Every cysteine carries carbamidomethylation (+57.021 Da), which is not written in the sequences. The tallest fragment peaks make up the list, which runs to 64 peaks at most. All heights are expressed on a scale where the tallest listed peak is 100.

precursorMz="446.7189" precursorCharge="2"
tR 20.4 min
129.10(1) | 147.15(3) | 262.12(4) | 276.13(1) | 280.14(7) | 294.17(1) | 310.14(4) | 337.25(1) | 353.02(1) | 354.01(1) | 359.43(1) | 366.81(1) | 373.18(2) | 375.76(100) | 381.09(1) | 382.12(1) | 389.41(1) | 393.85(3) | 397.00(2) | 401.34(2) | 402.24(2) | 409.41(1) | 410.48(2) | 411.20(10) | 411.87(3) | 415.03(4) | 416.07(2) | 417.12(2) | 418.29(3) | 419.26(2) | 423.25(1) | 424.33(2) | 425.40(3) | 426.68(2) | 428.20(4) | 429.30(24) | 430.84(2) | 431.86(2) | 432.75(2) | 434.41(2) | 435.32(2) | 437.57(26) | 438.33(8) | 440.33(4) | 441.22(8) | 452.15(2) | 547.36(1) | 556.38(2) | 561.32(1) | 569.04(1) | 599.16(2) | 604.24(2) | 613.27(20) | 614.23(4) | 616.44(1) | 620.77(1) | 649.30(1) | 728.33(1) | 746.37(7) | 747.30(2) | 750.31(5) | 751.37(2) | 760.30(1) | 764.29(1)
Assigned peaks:
* 147.15 = y1
* 262.12 = b3-H2O
* 280.14 = b3
* 375.76 = y6^2
* 411.20 = y7^2
* 437.57 = parent-H2O^2
* 441.22 = y3
* 599.16 = b6
* 613.27 = y5
* 614.23 = y5 13C
* 746.37 = b7
* 747.30 = b7 13C
* 750.31 = y6
* 751.37 = y6 13C
Candidates:
* AAHGDFFK - high
Monoisotopic mass: 891.4239 Da; Intensity explained: 63%; Bond coverage: 6 of 7; Neutral mass: 891.423 Da; Cleavage: one end was not made by the enzyme

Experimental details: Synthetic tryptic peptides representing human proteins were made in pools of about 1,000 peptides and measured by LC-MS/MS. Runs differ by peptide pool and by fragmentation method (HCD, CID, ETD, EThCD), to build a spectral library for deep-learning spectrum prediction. Recorded for this sample: run type: standard; material: synthetic tryptic peptide pool. Fragmentation was carried out by CID, with Orbitrap Fusion ETD as the instrument. MS2 resolution: low (0.5 m/z tolerance). Material: synthetic peptides.